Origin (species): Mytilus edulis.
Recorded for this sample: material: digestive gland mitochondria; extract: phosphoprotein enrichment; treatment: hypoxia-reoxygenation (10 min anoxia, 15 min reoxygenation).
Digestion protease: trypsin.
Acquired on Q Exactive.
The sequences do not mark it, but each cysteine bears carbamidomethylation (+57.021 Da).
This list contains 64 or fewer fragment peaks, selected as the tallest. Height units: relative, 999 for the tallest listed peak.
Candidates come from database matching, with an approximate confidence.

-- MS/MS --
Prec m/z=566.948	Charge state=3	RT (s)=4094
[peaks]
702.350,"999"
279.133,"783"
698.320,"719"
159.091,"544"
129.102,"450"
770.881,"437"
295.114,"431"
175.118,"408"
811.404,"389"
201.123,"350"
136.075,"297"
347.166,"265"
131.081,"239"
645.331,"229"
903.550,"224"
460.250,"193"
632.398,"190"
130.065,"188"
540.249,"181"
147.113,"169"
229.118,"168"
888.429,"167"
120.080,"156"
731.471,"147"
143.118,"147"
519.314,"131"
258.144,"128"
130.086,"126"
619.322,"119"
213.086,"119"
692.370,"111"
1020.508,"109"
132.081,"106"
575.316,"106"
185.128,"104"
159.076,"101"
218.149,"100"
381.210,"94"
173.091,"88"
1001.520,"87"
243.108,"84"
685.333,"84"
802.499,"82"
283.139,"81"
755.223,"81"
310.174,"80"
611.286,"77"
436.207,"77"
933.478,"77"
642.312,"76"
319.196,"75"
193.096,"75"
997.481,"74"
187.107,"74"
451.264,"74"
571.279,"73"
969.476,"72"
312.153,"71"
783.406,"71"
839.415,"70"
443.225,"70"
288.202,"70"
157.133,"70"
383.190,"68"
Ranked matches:
1) SAGNRPDLWGGQIGDR: 99%
Calculated mass: 1697.8234 Da; Explained intensity: 50%; Cleavages seen: 8 of 15; Source protein: SH3 domain-containing protein (MEDL_41849, A0A8S3TC20); Location: 76-91; Neutral mass: 1697.822 Da; Order not fixed by the main ion series: S1-A2, G3-D7, G11-Q12, G14-D15
Peak labels: 175.118 (y1) | 347.166 (y3) | 460.250 (y4) | 645.331 (y6) | 702.350 (y7) | 888.429 (y8) | 1001.520 (y9) | 770.881 (y14²⁺) | 159.076 (b2) | 698.320 (b7) | 811.404 (b8) | 997.481 (b9) | 443.225 (y4-NH3) | 571.279 (y5-NH3) | 436.207 (y8-NH3²⁺) | 611.286 (b12-H2O²⁺) | 131.081 (a2) | 783.406 (a8) | 201.123 (int(DL-CO)) | 213.086 (int(PD)) | 229.118 (int(DL)) | 243.108 (int(AGN)) | 159.091 (immonium W)